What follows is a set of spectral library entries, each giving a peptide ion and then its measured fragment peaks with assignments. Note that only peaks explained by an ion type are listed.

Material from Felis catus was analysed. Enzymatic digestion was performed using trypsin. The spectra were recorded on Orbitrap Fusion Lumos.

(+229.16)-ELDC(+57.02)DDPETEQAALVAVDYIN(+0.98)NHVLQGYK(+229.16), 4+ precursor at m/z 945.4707
110.071 45 immonium H
136.075 35 immonium Y
213.086 36 internal-DP
227.102 84 internal-PE
230.169 78 cleaved tag
231.097 50 internal-ET
284.196 36 internal-ALV
286.139 53 internal-AVD
359.155 53 internal-TEQ
359.212 51 b1
367.135 37 internal-N(+0.98)NH
376.275 130 y1
466.203 42 internal-N(+0.98)NHV
472.295 43 b2
537.315 49 y7++
539.338 59 y2
585.250 53 internal-PETEQ
587.322 101 b3
594.339 44 y8++
596.358 232 y3
651.852 96 y9++
707.393 42 y4-NH3
708.397 45 y10++
724.416 139 y4
747.353 41 b4
789.925 71 y11++
837.500 383 y5
847.438 67 y12++
862.378 129 b5
896.972 57 y13++
932.490 80 y14++
936.568 128 y6
973.516 35 y15-NH3++
977.404 999 b6
982.020 63 y15++
1038.562 37 y16++
1073.623 77 y7
1187.664 60 y8
1203.498 253 b8
1286.529 53 b9-H2O
1302.695 166 y9
1304.543 59 b9
1433.588 76 b10
Certainty: good, 95%

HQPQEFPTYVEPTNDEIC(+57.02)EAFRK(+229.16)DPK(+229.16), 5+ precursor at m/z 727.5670
110.071 56 immonium H
120.081 136 immonium F
136.075 228 immonium Y
171.113 80 internal-PT-CO
181.097 99 internal-PT-H2O
199.108 58 internal-PT
226.118 66 internal-QP
230.170 174 cleaved tag
249.098 57 b2-NH3
263.140 50 internal-YV
266.125 140 b2
376.276 199 y1
473.292 56 internal-K(+229.16)D
473.329 361 y2
502.229 49 internal-PQEF
574.665 51 y10+++
617.680 66 y11+++
620.279 156 b5
660.417 56 y7++
694.036 70 y13+++
760.068 999 y15+++
767.347 248 b6
803.083 92 y16+++
804.952 103 y9++
947.440 176 b8-H2O
965.449 77 b8
983.526 64 y12++
1040.553 120 y13++
1091.065 62 y14++
1128.515 96 b9
1139.598 160 y15++
Certainty: firm, 99%

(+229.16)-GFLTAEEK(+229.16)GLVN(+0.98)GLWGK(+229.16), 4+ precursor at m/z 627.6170
102.055 39 immonium E
120.080 72 immonium F
159.091 404 immonium W
230.170 283 cleaved tag
286.139 42 internal-N(+0.98)GL
301.678 358 y3-NH3++
310.191 83 y3++
376.275 273 y1
433.297 999 y2
434.259 98 b2
487.306 43 internal-EK(+229.16)
547.344 111 b3
616.349 31 internal-EEK(+229.16)
619.376 545 y3
630.381 77 b4-H2O
648.391 171 b4
667.889 199 b8++
673.375 31 internal-EEK(+229.16)G
696.400 689 b9++
719.428 118 b5
752.942 549 b10++
802.475 333 b11++
848.467 70 b6
859.989 256 b12++
888.500 632 b13++
904.507 124 y6
930.537 39 y13++
945.042 222 b14++
977.512 72 b7
Certainty: firm, 98%

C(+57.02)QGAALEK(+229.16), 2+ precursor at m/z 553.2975
133.043 223 a1
230.170 537 cleaved tag
272.069 125 b2-NH3
289.096 263 b2
329.091 132 b3-NH3
346.117 352 b3
376.275 531 y1
400.128 85 b4-NH3
417.154 106 b4
487.307 69 y2-H2O
505.317 601 y2
544.286 121 prec-H2O++
618.401 595 y3
689.438 744 y4
760.474 216 y5
817.496 999 y6
928.526 84 y7-NH3
Certainty: firm, 99%